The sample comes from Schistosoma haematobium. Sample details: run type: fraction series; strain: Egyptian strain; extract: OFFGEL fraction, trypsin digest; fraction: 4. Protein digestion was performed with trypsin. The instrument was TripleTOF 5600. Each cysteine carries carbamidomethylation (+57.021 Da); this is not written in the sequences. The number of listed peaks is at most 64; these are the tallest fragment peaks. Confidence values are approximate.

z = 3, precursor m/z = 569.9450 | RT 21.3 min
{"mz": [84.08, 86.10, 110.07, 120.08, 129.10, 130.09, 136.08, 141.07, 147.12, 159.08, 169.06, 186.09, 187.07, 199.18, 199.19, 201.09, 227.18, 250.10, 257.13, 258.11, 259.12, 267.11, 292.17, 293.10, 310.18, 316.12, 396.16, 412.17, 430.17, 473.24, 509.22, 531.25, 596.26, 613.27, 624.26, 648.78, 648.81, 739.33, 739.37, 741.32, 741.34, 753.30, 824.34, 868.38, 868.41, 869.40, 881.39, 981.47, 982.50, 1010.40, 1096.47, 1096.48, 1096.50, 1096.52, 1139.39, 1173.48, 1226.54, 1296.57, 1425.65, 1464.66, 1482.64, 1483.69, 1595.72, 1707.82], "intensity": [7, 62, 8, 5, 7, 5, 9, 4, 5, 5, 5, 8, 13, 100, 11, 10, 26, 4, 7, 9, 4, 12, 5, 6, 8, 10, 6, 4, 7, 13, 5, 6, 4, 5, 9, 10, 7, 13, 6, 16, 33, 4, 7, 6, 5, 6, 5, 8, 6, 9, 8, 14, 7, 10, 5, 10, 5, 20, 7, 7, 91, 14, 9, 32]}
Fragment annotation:
  86.10 imm(L/I)
  110.07 imm(H)
  130.09 y1-NH3+
  136.08 imm(Y)
  147.12 y1+
  186.09 int(GQ)
  199.18 a2+
  201.09 int(AE)
  227.18 b2+
  310.18 y2+
  316.12 int(AED)
  396.16 int(EHE)
  412.17 int(HEY-H2O)
  430.17 int(HEY)
  473.24 y3+
  613.27 y9++
  648.78 y10++
  739.33 y5+
  741.32 y12++
  868.38 y6+
  981.47 y7+
  1096.50 y8+
  1296.57 y10+
  1707.82 prec+
Top hit: LIGQAEDLEHEYYK (confidence 0.99)
PTMs: none
Formula: C77H114N18O26
Error: -1.2 ppm
Explained intensity: 50%
Neutral mass: 1706.813 Da
Stretches of unproven order: G3-Q4, H10-E11